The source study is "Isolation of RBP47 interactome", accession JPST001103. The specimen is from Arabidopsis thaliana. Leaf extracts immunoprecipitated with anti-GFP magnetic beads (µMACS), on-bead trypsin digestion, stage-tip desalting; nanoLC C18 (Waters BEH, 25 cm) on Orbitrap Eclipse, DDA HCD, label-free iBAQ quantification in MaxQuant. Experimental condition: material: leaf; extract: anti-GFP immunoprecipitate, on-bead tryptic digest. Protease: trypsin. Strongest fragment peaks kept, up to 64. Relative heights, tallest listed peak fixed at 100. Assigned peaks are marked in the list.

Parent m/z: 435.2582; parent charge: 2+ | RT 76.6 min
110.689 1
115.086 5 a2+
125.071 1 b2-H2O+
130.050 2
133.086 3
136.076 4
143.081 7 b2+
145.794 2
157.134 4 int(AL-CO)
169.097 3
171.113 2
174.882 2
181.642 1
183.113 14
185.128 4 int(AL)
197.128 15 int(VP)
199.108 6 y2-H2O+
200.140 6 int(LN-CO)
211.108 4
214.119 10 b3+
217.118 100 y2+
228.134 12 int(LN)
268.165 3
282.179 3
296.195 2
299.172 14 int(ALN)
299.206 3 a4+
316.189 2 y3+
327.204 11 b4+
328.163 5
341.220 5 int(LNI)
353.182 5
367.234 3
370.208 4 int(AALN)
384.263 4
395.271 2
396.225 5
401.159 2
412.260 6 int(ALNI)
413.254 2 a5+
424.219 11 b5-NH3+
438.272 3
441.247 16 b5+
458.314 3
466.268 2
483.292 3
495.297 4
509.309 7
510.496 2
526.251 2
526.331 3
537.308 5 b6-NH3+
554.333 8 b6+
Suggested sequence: AAALNIVPT - confident
Modified residues: none | Molecular formula: C39H68N10O12 | Theoretical neutral mass: 868.5018 Da | Share of listed intensity explained: 72% | Bond coverage: 6 of 8 | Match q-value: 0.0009 | Cleavage: one end was not made by the enzyme | Stretches of unproven order: P8-T9